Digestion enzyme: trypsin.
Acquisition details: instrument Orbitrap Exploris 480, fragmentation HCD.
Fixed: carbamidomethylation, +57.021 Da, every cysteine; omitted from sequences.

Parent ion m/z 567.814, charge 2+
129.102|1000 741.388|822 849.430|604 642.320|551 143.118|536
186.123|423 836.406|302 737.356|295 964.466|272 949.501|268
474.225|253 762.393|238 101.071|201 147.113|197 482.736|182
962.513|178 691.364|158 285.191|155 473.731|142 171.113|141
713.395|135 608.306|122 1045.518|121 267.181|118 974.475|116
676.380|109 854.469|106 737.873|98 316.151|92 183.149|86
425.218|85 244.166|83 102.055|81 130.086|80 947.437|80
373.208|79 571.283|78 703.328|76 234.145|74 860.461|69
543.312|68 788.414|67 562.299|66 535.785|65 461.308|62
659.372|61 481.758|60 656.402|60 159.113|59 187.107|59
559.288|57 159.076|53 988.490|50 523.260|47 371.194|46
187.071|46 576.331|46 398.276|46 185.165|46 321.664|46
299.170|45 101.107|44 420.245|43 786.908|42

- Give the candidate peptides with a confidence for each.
  GKVIEGMSVSK
Confidence: 0.99
Other contenders: none

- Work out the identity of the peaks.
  {"Imm-K": 101.107, "Imm-E": 102.055, "y1-H2O": 129.102, "y1-NH3": 130.086, "y1": 147.113, "b2": 186.123, "y2": 234.145, "b3-H2O": 267.181, "b3": 285.191, "b4": 398.276, "y4": 420.245, "y6": 608.306, "y7": 737.356, "y9": 949.501}
Looks chimeric with: VRGEEAVISADDSKVK, charge 3, m/z 568.30; its peaks: y4 461.308, b5 571.283, y5 576.331, b6 642.320, y6 691.364, b7 741.388, y7 762.393, y8 849.430, b8 854.469, y9 962.513